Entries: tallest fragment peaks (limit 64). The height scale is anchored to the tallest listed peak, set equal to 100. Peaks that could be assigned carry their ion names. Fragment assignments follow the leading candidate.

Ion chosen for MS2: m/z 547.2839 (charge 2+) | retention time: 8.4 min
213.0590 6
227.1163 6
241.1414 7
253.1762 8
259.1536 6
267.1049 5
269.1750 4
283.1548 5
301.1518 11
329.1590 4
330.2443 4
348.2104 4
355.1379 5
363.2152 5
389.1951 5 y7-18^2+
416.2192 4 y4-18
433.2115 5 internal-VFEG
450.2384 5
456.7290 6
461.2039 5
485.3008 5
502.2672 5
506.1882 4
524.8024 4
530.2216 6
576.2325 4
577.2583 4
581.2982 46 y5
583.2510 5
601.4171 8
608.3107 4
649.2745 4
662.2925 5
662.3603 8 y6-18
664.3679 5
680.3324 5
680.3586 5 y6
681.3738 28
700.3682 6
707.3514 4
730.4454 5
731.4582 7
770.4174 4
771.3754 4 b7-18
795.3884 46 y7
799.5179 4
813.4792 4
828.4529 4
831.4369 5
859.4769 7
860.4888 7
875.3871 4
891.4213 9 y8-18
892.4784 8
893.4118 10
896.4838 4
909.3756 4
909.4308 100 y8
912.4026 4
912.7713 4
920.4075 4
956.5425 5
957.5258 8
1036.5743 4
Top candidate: AINDVFEGTK
Estimated confidence: good, 90%
Molecular formula: C48H76N12O17; Calculated monoisotopic mass: 1092.5451 Da; Mass error: +7.4 ppm; Cleavages seen: 4 of 9; Protein's organism: Plasmodium berghei; Order not shown by the fragments: A1-I2, F6-K10

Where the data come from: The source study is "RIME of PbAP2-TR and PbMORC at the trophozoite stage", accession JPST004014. Sampled organism(s): Plasmodium berghei. Experimental condition: material: parasites from infected mouse whole blood; time: 12 h post infection (trophozoite stage); extract: anti-GFP chromatin immunoprecipitation (RIME). Protein cleavage by trypsin.